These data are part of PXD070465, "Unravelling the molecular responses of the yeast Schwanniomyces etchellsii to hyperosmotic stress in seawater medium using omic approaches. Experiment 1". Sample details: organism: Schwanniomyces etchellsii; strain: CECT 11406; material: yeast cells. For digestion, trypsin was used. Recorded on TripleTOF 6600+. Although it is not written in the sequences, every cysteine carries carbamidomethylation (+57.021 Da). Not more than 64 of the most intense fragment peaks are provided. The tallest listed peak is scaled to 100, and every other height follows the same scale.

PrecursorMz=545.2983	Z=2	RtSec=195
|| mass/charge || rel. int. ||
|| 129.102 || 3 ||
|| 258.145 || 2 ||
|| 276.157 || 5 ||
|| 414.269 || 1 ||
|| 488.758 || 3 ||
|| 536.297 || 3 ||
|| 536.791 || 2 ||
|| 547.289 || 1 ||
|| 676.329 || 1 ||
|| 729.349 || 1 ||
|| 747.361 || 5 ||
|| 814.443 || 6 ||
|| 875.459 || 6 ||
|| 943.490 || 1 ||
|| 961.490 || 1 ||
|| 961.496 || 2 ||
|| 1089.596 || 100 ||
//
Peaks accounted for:
m/z 1089.596: prec
m/z 814.443: b7
m/z 875.459: y7
m/z 276.157: y2
m/z 747.361: y6
m/z 536.297: prec-H2O^2
m/z 129.102: y1-H2O
m/z 488.758: y8^2
m/z 258.145: y2-H2O
m/z 536.791: prec-NH3^2
m/z 943.490: b8
m/z 414.269: b4
m/z 676.329: y5
m/z 547.289: y4
m/z 729.349: y6-H2O
Proposed sequence: LTKAERDEK
Posterior probability: 99%
Alternatives: -
Mods: none
Formula: C45H80N14O17
Mass error: -0.5 ppm
Share of listed intensity explained: 98%
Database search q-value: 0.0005
Stretches of unproven order: R6-D7